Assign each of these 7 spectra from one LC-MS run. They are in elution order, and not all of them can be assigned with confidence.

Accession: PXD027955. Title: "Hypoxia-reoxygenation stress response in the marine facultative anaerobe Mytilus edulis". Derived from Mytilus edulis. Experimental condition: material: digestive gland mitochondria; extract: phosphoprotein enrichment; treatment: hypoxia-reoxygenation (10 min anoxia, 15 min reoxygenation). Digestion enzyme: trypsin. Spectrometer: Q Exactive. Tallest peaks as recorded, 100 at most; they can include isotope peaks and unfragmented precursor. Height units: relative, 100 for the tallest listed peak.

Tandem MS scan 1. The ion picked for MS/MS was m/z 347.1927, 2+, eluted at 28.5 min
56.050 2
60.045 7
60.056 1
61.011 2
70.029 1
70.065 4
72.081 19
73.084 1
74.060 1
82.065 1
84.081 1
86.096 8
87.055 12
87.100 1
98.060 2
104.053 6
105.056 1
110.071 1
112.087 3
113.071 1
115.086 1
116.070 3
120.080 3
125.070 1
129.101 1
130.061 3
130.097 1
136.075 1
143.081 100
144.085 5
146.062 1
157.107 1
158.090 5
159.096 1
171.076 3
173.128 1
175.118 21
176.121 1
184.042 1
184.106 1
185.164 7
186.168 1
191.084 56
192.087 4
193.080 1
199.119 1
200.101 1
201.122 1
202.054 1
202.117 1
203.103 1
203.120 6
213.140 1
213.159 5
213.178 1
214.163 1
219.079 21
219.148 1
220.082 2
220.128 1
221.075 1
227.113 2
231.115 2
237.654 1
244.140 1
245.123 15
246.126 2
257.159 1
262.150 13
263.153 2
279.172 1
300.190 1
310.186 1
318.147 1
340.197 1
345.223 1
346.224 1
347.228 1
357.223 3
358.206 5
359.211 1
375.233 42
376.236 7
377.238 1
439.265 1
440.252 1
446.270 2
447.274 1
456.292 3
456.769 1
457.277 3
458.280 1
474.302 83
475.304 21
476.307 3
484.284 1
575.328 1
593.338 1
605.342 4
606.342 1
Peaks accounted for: none made
Best hit: unidentified

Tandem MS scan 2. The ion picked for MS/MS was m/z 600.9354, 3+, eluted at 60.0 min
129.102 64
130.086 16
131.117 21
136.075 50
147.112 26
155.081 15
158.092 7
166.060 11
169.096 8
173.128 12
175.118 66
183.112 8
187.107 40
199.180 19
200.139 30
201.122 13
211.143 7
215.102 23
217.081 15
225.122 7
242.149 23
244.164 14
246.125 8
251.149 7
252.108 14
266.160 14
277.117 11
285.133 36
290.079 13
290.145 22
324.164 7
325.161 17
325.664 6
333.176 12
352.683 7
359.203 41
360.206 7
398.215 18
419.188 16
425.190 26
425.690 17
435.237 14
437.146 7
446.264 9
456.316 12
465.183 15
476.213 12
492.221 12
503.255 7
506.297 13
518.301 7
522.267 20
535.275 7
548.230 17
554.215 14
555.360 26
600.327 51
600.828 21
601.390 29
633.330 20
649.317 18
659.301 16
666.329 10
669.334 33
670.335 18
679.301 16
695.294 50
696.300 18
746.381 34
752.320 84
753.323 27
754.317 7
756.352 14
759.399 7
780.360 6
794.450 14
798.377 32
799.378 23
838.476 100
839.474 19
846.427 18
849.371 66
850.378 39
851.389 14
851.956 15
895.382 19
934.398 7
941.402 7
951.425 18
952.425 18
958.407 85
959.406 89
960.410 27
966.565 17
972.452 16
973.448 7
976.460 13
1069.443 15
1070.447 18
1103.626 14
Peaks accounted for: y1 = 175.12, y2 = 290.15, y3 = 419.19, y4 = 548.23, y5 = 695.29, y6 = 752.32, y7 = 849.37, y7++ = 425.19, b2 = 285.13, b3 = 398.22, b4 = 535.28, b5 = 649.32, b5++ = 325.16, b6 = 780.36, b8 = 951.43, b8++ = 476.21, y1-NH3 = 158.09, b8-NH3 = 934.40, b5++ 13C = 325.66, y7++ 13C = 425.69, y5 13C = 696.30, y6 13C = 753.32, y7 13C = 850.38, y7 13C2 = 851.39, b8 13C = 952.43
Best hit: FHIHNMGNPGFEEDR at M+1 - 99%
Modified residues: none
Chemical formula: C78H110N24O24S
Monoisotopic mass: 1798.7846 Da
Matched intensity: 29%
Bond coverage: 12 of 14
Protein's organism: Mytilus edulis

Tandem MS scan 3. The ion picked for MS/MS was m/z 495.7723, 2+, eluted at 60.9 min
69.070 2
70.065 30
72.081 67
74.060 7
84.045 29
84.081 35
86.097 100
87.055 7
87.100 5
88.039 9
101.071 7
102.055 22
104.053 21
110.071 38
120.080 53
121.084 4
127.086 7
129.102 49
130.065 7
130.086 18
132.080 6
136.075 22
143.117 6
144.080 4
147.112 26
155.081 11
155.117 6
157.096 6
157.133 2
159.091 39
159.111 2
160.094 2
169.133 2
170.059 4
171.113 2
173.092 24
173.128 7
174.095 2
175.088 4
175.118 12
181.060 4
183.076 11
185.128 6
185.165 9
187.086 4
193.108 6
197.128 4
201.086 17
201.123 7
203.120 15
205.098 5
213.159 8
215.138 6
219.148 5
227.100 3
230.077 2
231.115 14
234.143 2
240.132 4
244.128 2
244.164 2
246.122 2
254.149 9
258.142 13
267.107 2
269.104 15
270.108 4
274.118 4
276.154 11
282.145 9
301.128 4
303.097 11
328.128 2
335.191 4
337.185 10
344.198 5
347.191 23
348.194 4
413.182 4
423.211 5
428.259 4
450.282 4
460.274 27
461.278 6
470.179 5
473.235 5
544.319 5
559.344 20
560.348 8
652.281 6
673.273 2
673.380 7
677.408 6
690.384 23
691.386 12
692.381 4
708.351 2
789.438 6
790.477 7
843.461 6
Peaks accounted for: y1 = 147.11, y2 = 276.15, y3 = 347.19, y4 = 460.27, y5 = 559.34, y6 = 690.38, b2 = 201.09, y1-H2O = 129.10, y1-NH3 = 130.09, y2-H2O = 258.14, y6-NH3++ = 337.19, y8-NH3 = 843.46, b2-H2O = 183.08, b3-H2O = 282.15, b4-H2O = 413.18, a1 = 102.06, a2 = 173.09, int(AV-CO) = 143.12, int(LA-CO) = 157.13, int(AV) = 171.11, int(LA) = 185.13, int(VL-CO) = 185.17, int(VM-CO) = 203.12, int(VL) = 213.16, int(VM) = 231.12, int(MVL) = 344.20, imm(V) = 72.08, imm(E-H2O) = 84.05, imm(K-NH3) = 84.08, imm(L/I) = 86.10, imm(M) = 104.05, imm(L/I) 13C = 87.10, a2 13C = 174.10, y3 13C = 348.19, y4 13C = 461.28, y5 13C = 560.35, y6 13C = 691.39
Best hit: EAVMVLAEK at M+1 - 99%
Modified residues: none
Chemical formula: C43H76N10O14S
Monoisotopic mass: 988.5263 Da
Matched intensity: 58%
Bond coverage: 7 of 8
Protein's organism: Mytilus edulis

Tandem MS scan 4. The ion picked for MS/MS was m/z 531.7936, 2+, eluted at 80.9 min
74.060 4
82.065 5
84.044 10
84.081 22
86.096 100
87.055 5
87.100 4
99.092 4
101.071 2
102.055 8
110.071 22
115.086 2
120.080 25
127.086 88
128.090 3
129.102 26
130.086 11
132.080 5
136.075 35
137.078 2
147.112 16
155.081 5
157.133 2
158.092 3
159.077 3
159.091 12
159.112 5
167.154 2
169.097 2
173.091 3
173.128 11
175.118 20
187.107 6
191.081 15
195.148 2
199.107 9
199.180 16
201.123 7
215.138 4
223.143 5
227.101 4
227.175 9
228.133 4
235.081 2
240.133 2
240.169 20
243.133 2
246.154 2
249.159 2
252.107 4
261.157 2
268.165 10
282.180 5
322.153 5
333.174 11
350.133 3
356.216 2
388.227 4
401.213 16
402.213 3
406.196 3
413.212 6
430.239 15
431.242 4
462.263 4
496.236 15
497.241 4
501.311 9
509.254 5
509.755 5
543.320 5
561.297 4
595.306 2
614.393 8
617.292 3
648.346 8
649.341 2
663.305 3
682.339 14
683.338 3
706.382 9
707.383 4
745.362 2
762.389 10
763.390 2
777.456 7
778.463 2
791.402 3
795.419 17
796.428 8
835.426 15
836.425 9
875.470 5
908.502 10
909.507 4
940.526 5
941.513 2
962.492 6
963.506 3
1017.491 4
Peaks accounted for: y1 = 175.12, y4 = 462.26, y5 = 648.35, y6 = 762.39, y7 = 875.47, y8 = 962.49, b2 = 187.11, y1-NH3 = 158.09, y6-NH3 = 745.36, b2-H2O = 169.10, b3-H2O = 282.18, a2 = 159.11, imm(L/I) = 86.10, imm(N) = 87.06, imm(W) = 159.09, imm(L/I) 13C = 87.10, y6 13C = 763.39
Best hit: VSLNWSSIR at M+1 - 95%
Modified residues: none
Chemical formula: C47H76N14O14
Monoisotopic mass: 1060.5665 Da
Matched intensity: 22%
Bond coverage: 6 of 8

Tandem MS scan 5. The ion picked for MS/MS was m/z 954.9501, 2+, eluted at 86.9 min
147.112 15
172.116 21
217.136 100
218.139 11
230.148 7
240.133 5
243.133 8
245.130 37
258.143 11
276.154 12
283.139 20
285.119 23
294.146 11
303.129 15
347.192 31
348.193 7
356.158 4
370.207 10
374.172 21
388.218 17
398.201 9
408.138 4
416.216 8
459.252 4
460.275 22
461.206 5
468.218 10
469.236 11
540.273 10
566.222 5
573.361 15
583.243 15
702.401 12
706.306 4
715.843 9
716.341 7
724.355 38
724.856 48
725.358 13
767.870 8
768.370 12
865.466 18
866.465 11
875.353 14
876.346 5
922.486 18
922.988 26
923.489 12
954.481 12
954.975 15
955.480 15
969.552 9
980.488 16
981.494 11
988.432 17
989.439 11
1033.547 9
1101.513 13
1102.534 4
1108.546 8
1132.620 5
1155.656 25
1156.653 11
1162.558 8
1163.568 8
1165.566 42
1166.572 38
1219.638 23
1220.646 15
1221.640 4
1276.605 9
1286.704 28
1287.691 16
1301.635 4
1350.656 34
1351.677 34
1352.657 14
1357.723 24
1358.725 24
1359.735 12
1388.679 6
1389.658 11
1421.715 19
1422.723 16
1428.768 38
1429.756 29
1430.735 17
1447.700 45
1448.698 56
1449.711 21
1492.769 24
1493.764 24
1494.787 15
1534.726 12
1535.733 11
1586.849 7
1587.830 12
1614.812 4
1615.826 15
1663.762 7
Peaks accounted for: y1 = 147.11, y2 = 276.15, y3 = 347.19, y4 = 460.28, y5 = 573.36, y6 = 702.40, y7 = 865.47, y8 = 980.49, y9 = 1108.55, y10 = 1165.57, y12 = 1350.66, y13 = 1447.70, y13++ = 724.36, y14 = 1534.73, y14++ = 767.87, y15 = 1663.76, b2 = 245.13, b3 = 374.17, b4 = 461.21, y2-H2O = 258.14, y11-NH3 = 1276.61, y13-NH3++ = 715.84, b3-H2O = 356.16, a2 = 217.14, int(PGQ) = 283.14, int(DYE) = 408.14, int(PGQGQ) = 468.22, int(PGQGQD) = 583.24, a2 13C = 218.14, y3 13C = 348.19, y13-NH3++ 13C = 716.34, y13++ 13C = 724.86, y13++ 13C2 = 725.36, y14++ 13C = 768.37, y7 13C = 866.47, y8 13C = 981.49, y10 13C = 1166.57, y13 13C = 1448.70, y13 13C2 = 1449.71, y14 13C = 1535.73
Best hit: MIESPGQGQDYELLAEK at M+1 - 99%
Modified residues: none
Chemical formula: C82H130N20O30S
Monoisotopic mass: 1906.8982 Da
Matched intensity: 50%
Bond coverage: 14 of 16

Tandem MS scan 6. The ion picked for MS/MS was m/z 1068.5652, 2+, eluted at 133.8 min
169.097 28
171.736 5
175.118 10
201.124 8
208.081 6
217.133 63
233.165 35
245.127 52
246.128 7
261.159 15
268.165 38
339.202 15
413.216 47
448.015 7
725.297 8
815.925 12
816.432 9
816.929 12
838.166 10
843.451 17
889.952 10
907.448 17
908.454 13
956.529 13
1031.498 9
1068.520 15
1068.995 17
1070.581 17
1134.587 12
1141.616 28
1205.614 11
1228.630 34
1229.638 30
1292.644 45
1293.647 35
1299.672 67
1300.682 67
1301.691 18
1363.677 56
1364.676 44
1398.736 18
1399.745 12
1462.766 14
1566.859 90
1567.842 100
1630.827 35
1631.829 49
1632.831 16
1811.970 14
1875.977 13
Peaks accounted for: y1 = 175.12, y7 = 907.45, y9 = 1134.59, y10 = 1205.61, y11 = 1292.64, y12 = 1363.68, y13 = 1462.77, y15 = 1630.83, y15++ = 815.93, b2 = 261.16, y7-CH4SO = 843.45, y8-CH4SO = 956.53, y9-CH4SO = 1070.58, y10-CH4SO = 1141.62, a2 = 233.17, int(PAV) = 268.17, int(PAVA) = 339.20, int(PFPA) = 413.22, y15++ 13C = 816.43, y15++ 13C2 = 816.93, y7 13C = 908.45, y11 13C = 1293.65, y12 13C = 1364.68, y15 13C = 1631.83, y15 13C2 = 1632.83
Best hit: FIPFPAVASANIC[+57.0215]NVVLM[+15.9949]R at M+1 - 99%
Modified residues: carbamidomethylation on C13 and oxidation on M18
Chemical formula: C97H155N25O25S2
Monoisotopic mass: 2134.1067 Da
Matched intensity: 47%
Bond coverage: 9 of 18
Protein's organism: Mytilus edulis

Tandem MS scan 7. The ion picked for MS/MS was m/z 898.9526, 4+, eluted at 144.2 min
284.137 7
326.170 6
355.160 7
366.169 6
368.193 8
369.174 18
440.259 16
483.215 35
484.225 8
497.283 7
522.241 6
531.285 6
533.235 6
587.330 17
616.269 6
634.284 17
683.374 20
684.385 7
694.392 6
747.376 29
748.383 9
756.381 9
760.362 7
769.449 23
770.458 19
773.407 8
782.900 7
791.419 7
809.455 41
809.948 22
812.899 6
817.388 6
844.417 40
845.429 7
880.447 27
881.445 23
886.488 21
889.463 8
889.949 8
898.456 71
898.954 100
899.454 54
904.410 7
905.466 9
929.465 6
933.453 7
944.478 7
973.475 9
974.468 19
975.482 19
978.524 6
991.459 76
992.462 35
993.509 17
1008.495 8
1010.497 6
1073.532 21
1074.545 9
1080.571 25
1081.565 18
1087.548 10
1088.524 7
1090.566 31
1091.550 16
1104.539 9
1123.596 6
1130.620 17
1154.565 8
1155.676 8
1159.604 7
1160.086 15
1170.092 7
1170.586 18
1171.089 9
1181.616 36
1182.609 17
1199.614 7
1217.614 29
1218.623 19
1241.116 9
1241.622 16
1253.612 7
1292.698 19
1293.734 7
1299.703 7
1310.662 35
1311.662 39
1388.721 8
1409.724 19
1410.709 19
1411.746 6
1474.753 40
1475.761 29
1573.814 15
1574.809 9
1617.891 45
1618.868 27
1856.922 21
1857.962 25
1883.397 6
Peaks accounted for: y6 = 760.36, y7 = 817.39, y8 = 904.41, y9 = 991.46, y10 = 1104.54, y11 = 1217.61, y14 = 1474.75, y15 = 1573.81, y16++ = 880.45, y17 = 1856.92, y22++ = 1170.09, b5 = 533.24, b6 = 634.28, b8 = 844.42, b10 = 1090.57, b11 = 1253.61, y11-H2O = 1199.61, b6-H2O = 616.27, b9-H2O = 973.48, b9-NH3 = 974.47, b10-NH3 = 1073.53, int(PAAQ) = 368.19, y9 13C = 992.46, b10-NH3 13C = 1074.55, y22++ 13C = 1170.59, y22++ 13C2 = 1171.09, y11 13C = 1218.62, y14 13C = 1475.76, y15 13C = 1574.81
Best hit: TPYGNTPIFVYPAAQDPWVSGILISSGHFEAEK at M+1 - 85%
Modified residues: none
Chemical formula: C168H243N39O49
Monoisotopic mass: 3590.7722 Da
Matched intensity: 31%
Bond coverage: 15 of 32
Protein's organism: Mytilus edulis